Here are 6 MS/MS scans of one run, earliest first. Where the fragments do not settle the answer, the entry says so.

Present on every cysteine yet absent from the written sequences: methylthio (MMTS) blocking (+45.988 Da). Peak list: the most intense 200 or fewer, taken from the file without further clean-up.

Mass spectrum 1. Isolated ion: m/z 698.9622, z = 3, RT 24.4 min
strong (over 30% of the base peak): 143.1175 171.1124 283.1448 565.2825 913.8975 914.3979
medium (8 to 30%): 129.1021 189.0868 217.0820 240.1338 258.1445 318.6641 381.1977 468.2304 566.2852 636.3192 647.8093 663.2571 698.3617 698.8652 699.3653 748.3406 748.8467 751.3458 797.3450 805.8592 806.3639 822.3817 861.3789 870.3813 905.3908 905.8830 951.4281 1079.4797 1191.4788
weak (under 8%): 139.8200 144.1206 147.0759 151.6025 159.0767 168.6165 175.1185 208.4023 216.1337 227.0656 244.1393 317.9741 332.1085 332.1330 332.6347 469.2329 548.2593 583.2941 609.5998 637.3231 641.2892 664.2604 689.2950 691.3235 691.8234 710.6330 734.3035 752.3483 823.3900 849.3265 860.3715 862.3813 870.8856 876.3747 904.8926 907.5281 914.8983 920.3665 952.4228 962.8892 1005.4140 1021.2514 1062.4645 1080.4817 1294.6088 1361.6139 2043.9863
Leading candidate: GLSEDNSSKQEADAPSHS[+79.9663]R
Assignment confidence: high
Other contenders: none
Fragment assignments:
143.1175,a2
144.1206,a2 M+1
171.1124,b2
175.1185,y1
189.0868,internal SE-28
216.1337,internal SK
217.0820,internal SE
240.1338,b3-18
244.1393,y2-98
258.1445,b3
283.1448,y5-98^2
318.6641,y6-98^2
332.1085,internal SED
332.1330,y5^2
332.6347,y5^2 M+1
381.1977,y3-98
468.2304,y4-98
469.2329,y4-98 M+1
565.2825,y5-98
566.2852,y5-98 M+1
636.3192,y6-98
637.3231,y6-98 M+1
647.8093,y12-98^2
663.2571,y5
664.2604,y5 M+1
691.3235,y13-98^2
691.8234,y13-98^2 M+1
734.3035,y6
748.3406,y14-98^2
748.8467,y14-98^2 M+1
751.3458,y7-98
752.3483,y7-98 M+1
797.3450,y14^2
805.8592,y15-98^2
806.3639,y15-98^2 M+1
822.3817,y8-98
823.3900,y8-98 M+1
849.3265,y7
870.3813,y16-98^2
870.8856,y16-98^2 M+1
913.8975,y17-98^2
914.3979,y17-98^2 M+1
914.8983,y17-98^2 M+2
920.3665,y8
951.4281,y9-98
962.8892,y17^2
1079.4797,y10-98
1080.4817,y10-98 M+1
1294.6088,y12-98

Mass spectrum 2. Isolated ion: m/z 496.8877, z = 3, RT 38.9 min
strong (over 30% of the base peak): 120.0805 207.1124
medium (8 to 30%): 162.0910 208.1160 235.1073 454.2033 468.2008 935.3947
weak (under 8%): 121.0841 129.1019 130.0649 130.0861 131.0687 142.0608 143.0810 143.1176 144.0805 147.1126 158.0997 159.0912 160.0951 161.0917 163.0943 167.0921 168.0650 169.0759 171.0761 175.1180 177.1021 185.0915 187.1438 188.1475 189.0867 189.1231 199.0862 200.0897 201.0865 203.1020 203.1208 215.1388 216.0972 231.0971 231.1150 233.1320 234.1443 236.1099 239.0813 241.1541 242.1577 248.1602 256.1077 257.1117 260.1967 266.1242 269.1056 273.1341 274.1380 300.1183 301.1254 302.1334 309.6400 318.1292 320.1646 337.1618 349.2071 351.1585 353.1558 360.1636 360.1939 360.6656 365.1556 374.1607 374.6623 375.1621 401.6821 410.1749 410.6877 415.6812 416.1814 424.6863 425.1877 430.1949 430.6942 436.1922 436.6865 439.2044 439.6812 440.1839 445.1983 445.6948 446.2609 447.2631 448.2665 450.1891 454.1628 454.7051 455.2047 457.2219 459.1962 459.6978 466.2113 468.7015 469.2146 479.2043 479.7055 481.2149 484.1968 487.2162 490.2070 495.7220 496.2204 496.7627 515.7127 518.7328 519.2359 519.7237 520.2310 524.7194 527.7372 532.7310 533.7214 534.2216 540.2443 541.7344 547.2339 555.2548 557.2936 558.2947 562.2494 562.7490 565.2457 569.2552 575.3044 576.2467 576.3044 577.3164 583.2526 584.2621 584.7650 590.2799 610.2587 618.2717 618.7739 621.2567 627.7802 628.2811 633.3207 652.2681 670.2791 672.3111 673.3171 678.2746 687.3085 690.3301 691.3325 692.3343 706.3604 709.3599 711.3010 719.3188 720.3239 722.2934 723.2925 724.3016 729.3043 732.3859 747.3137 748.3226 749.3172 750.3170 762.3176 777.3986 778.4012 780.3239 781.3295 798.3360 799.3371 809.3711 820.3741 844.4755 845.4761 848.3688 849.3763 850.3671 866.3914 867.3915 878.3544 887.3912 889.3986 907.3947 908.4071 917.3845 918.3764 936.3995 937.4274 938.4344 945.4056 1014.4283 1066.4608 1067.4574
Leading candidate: SFSTEAGHSQHMVA
Assignment confidence: high
Other contenders: none
Fragment assignments:
120.0805,imm F
121.0841,imm F M+1
189.1231,y2
207.1124,a2
208.1160,a2 M+1
235.1073,b2
236.1099,b2 M+1
266.1242,internal AGH
300.1183,internal STE-18
302.1334,internal TEA
318.1292,internal STE
320.1646,y3
353.1558,internal HSQ
410.1749,internal GHSQ
457.2219,y4
469.2146,y9^2
484.1968,internal SQHM
576.2467,b11-18^2
627.7802,y12^2
628.2811,y12^2 M+1
672.3111,y6
673.3171,y6 M+1
809.3711,y7
866.3914,y8
867.3915,y8 M+1
937.4274,y9
938.4344,y9 M+1
1014.4283,b10-18

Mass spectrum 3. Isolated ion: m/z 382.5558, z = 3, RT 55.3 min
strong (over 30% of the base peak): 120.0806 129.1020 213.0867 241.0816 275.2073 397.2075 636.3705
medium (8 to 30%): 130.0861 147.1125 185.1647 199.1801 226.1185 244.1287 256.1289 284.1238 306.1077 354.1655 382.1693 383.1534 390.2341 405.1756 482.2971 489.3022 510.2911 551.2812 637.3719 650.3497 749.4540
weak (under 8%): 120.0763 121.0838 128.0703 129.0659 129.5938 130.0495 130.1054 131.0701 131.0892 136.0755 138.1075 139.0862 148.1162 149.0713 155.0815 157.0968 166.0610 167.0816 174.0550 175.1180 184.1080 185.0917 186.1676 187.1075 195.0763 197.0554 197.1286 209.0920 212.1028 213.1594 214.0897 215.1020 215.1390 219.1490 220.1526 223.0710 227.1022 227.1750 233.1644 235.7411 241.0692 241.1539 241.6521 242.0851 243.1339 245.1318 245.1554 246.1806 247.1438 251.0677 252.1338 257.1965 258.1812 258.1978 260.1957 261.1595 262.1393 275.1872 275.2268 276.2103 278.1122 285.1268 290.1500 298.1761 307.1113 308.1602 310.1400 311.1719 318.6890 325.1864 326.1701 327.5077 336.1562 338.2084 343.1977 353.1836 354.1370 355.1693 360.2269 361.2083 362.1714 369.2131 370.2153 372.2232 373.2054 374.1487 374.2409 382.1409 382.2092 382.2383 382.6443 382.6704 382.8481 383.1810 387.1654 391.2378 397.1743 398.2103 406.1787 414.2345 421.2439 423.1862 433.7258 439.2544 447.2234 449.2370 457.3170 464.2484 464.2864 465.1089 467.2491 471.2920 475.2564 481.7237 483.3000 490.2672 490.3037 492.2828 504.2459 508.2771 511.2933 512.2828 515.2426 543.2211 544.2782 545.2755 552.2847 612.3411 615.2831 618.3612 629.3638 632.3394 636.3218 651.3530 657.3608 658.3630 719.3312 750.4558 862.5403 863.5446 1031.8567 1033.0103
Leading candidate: AT[-18.0106]ELIFVDKK
Assignment confidence: moderate
Other contenders: ATE[-18.0106]LIFVDKK (very low)
Fragment assignments (first sequence):
120.0806,imm F
121.0838,imm F M+1
129.1020,y1-18
129.5938,y2-17^2
130.0861,y1-17
131.0892,y1-17 M+1
138.1075,y2^2
147.1125,y1
148.1162,y1 M+1
155.0815,b2
185.0917,internal T[-18.0106]E-28
187.1075,y3-17^2
195.0763,internal T[-18.0106]E-18
199.1801,internal LI-28
213.0867,internal T[-18.0106]E
214.0897,internal T[-18.0106]E M+1
215.1020,internal VD
215.1390,internal EL-28
219.1490,internal FV-28
220.1526,internal FV-28 M+1
227.1750,internal LI
233.1644,internal IF-28
243.1339,internal EL
244.1287,internal DK
245.1318,internal DK M+1
245.1554,y4^2
247.1438,internal FV
256.1289,a3
257.1965,y2-18
258.1812,y2-17
258.1978,y2-18 M+1
261.1595,internal IF
275.2073,y2
276.2103,y2 M+1
284.1238,b3
285.1268,b3 M+1
308.1602,internal T[-18.0106]EL-18
318.6890,y5^2
326.1701,internal T[-18.0106]EL
343.1977,internal VDK
360.2269,internal IFV
362.1714,internal FVD
369.2131,a4
370.2153,a4 M+1
372.2232,y3-18
373.2054,y3-17
374.2409,internal LIF
390.2341,y3
391.2378,y3 M+1
397.2075,b4
398.2103,b4 M+1
439.2544,internal T[-18.0106]ELI
471.2920,y4-18
475.2564,internal IFVD
482.2971,a5
483.3000,a5 M+1
489.3022,y4
490.2672,internal FVDK
490.3037,y4 M+1
492.2828,b5-18
510.2911,b5
511.2933,b5 M+1
618.3612,y5-18
629.3638,a6
636.3705,y5
637.3719,y5 M+1
657.3608,b6
658.3630,b6 M+1
749.4540,y6
750.4558,y6 M+1
862.5403,y7
863.5446,y7 M+1

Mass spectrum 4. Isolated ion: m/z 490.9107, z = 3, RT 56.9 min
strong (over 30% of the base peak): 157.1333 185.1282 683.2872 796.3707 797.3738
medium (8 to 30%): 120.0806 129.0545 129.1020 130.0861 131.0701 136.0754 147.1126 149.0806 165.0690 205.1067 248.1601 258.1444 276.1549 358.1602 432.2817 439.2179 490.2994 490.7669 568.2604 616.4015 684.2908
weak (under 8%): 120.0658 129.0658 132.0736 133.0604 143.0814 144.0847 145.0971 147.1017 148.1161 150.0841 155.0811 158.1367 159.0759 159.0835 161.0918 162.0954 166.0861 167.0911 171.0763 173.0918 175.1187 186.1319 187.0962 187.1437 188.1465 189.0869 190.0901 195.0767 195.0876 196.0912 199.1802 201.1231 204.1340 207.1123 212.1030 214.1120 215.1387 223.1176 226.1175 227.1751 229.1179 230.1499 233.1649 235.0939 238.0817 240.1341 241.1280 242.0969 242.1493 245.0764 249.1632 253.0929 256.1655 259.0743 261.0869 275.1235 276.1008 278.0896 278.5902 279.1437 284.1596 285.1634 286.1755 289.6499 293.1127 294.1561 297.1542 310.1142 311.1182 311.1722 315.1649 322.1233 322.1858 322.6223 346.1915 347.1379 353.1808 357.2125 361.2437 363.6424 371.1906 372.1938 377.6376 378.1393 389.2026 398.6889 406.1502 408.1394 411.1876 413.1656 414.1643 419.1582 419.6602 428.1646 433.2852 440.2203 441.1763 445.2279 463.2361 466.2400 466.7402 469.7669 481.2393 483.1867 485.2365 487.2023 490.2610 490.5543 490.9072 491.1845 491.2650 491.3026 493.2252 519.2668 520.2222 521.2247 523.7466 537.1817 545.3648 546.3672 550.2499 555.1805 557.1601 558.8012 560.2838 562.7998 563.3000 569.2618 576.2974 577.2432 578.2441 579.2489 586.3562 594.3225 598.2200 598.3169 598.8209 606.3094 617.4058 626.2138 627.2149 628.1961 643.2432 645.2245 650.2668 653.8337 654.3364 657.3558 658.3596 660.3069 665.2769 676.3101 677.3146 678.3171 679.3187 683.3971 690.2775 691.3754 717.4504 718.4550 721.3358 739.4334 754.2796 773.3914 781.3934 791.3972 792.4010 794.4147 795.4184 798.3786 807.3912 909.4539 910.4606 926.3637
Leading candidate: M[+15.9949]QAADAQTALAITK with a sodium ion in place of a proton (+21.982 Da) (unlocalised)
Assignment confidence: high
Other contenders: none
Fragment assignments:
129.1020,y1-18
130.0861,y1-17
147.1126,y1
148.1161,y1 M+1
212.1030,b2-64
230.1499,y2-18
248.1601,y2
249.1632,y2 M+1
259.0743,b2-17
276.1008,b2
347.1379,b3
361.2437,y3
432.2817,y4
433.2852,y4 M+1
485.2365,p-17^3
491.1845,b5-64
545.3648,y5
546.3672,y5 M+1
555.1805,b5
562.7998,y11^2
563.3000,y11^2 M+1
598.3169,y12^2
598.8209,y12^2 M+1
616.4015,y6
617.4058,y6 M+1
653.8337,y13-17^2
654.3364,y13-17^2 M+1
690.2775,b7-64
717.4504,y7
718.4550,y7 M+1
754.2796,b7
926.3637,b9

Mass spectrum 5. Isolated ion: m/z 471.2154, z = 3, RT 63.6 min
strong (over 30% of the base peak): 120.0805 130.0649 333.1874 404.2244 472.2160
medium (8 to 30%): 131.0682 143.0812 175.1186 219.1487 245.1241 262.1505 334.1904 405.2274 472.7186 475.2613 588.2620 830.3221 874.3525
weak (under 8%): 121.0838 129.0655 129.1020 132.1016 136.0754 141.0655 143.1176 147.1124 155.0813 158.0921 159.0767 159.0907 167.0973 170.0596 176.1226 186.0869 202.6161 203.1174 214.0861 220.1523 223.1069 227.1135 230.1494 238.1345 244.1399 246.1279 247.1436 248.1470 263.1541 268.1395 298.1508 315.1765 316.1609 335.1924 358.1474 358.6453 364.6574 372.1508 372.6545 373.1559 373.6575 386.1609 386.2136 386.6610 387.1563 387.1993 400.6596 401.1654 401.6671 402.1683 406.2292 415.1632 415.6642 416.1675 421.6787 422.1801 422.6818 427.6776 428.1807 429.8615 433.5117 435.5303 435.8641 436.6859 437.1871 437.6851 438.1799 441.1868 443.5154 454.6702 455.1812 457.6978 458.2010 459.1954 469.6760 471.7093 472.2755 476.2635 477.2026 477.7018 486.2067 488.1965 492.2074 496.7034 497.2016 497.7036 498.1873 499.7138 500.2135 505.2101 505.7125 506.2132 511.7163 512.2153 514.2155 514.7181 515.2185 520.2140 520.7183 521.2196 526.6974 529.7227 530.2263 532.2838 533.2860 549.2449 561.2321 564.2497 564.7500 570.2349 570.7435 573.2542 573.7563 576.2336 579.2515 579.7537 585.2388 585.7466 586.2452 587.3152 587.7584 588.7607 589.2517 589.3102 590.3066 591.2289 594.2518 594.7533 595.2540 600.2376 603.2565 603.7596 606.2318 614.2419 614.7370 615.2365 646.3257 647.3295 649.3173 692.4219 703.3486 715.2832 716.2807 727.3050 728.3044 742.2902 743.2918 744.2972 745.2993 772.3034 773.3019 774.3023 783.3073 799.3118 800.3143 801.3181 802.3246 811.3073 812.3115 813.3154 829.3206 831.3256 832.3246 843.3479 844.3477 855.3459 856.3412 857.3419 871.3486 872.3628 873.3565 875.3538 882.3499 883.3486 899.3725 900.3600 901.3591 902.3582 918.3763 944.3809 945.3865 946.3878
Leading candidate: TCTTRTPEAAASR selected as M+1
Assignment confidence: low
Other contenders: none
Fragment assignments:
158.0921,y1-17
167.0973,y3^2
175.1186,y1
176.1226,y1 M+1
202.6161,y4^2
203.1174,y4^2 M+1
238.1345,y5^2
244.1399,y2-18
245.1241,y2-17
246.1279,y2-17 M+1
262.1505,y2
263.1541,y2 M+1
315.1765,y3-18
316.1609,y3-17
333.1874,y3
334.1904,y3 M+1
335.1924,y3 M+2
386.2136,y4-18
387.1993,y4-17
404.2244,y4
405.2274,y4 M+1
406.2292,y4 M+2
475.2613,y5
476.2635,y5 M+1
918.3763,b8-18

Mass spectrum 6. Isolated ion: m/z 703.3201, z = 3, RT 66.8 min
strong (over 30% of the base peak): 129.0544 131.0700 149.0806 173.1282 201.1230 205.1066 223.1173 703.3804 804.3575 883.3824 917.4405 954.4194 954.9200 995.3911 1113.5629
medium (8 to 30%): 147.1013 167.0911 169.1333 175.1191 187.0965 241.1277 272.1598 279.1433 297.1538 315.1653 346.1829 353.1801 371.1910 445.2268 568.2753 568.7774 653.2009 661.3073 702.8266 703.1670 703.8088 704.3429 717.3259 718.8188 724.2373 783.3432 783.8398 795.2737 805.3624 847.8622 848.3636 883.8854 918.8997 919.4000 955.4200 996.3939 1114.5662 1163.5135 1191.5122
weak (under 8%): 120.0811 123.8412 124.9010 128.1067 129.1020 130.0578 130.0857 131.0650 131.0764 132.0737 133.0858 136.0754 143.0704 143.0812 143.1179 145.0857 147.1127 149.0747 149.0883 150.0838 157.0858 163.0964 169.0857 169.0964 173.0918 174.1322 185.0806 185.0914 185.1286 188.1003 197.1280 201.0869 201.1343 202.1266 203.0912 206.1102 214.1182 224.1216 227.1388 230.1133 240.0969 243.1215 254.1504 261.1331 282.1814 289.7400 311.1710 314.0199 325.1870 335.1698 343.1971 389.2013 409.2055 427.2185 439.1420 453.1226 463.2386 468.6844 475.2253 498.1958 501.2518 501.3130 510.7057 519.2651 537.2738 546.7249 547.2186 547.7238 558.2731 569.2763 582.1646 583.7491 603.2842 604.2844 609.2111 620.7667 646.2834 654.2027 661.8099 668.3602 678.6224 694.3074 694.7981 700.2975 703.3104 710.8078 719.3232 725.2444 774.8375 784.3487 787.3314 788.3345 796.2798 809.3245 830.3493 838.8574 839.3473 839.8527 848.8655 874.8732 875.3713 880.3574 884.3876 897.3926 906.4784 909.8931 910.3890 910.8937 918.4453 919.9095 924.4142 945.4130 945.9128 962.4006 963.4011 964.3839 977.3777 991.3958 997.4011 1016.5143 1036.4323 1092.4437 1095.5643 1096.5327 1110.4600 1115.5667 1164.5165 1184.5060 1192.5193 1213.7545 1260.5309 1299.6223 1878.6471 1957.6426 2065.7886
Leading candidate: SLAAAEEDADPVISNQEGNR, carrying a sodium ion in place of a proton (+21.982 Da) at an undetermined site
Assignment confidence: high
Other contenders: none
Fragment assignments:
143.0812,internal AA
145.0857,y2^2
169.1333,internal PV-28
173.0918,internal AE-28
173.1282,a2
174.1322,a2 M+1
175.1191,y1
185.1286,internal LA
197.1280,internal PV
201.0869,internal AE
201.1230,b2
202.1266,b2 M+1
214.1182,internal AAA
254.1504,b3-18
272.1598,b3
297.1538,internal ISN-18
315.1653,internal ISN
325.1870,b4-18
343.1971,b4
346.1829,y3
453.1226,internal ED[+21.9819]AD
475.2253,y4
603.2842,y5
604.2844,y5 M+1
700.2975,y6-17
717.3259,y6
718.8188,y13^2
719.3232,y13^2 M+1
783.3432,y14^2
783.8398,y14^2 M+1
784.3487,y14^2 M+2
787.3314,y7-17
788.3345,y7-17 M+1
804.3575,y7
805.3624,y7 M+1
809.3245,b8
838.8574,y15-18^2
839.3473,y15-17^2
839.8527,y15-17^2 M+1
847.8622,y15^2
848.3636,y15^2 M+1
848.8655,y15^2 M+2
874.8732,y16-17^2
875.3713,y16-17^2 M+1
880.3574,b9
883.3824,y16^2
883.8854,y16^2 M+1
884.3876,y16^2 M+2
909.8931,y17-18^2
910.3890,y17-18^2 M+1
910.8937,y17-18^2 M+2
917.4405,y8
918.4453,y8 M+1
918.8997,y17^2
919.4000,y17^2 M+1
919.9095,y17^2 M+2
945.4130,y18-18^2
945.9128,y18-18^2 M+1
954.4194,y18^2
954.9200,y18^2 M+1
955.4200,y18^2 M+2
977.3777,b10-18
995.3911,b10
996.3939,b10 M+1
997.4011,b10 M+2
1016.5143,y9
1092.4437,b11
1096.5327,y10-17
1113.5629,y10
1114.5662,y10 M+1
1115.5667,y10 M+2
1163.5135,a12
1164.5165,a12 M+1
1191.5122,b12
1192.5193,b12 M+1
1299.6223,y12

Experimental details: The sample under study is from Marchantia polymorpha. Protease for the digest: trypsin. The measurements used Orbitrap Exploris 480 as the mass spectrometer and HCD for fragmentation.